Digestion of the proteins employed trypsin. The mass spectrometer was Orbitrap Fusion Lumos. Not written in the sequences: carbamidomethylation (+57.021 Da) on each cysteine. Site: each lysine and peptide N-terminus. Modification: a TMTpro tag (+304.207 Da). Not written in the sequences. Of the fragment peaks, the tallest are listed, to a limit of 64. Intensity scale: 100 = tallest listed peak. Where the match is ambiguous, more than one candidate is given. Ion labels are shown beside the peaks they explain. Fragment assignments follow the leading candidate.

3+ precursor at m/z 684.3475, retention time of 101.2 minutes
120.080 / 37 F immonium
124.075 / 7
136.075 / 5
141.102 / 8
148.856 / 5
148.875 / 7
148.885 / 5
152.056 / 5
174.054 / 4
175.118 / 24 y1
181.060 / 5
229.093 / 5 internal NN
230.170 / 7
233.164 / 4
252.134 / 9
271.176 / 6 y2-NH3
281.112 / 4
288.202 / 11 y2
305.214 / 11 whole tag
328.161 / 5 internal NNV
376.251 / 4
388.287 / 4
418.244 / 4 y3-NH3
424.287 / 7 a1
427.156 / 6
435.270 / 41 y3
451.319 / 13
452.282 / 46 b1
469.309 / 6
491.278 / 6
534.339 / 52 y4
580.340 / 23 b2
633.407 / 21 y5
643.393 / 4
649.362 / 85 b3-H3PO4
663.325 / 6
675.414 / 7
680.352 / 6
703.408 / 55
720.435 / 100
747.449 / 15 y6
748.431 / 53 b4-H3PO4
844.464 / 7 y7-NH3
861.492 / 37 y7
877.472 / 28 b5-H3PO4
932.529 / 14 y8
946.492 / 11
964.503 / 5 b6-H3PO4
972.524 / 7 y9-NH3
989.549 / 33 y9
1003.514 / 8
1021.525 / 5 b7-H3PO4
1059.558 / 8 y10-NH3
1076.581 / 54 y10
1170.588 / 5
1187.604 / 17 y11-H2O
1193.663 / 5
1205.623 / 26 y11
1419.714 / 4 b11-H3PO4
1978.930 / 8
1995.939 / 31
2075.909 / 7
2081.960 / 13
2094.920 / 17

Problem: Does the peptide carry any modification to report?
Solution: The answer is yes: phosphorylation on S3.

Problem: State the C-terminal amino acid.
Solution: Arginine, symbol R.

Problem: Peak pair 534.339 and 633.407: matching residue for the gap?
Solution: The residue matching the gap of 99.068 is valine (V), residue mass 99.068.

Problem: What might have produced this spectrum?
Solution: FQS(ph)VESGANNVVFIR
Confidence: very strong

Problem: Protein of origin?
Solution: THUMP domain-containing protein 1 (Thumpd1, Q99J36), residues 117 to 131.

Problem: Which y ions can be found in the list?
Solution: y1, y2, y3, y4, y5, y6, y7, y8, y9, y10 and y11.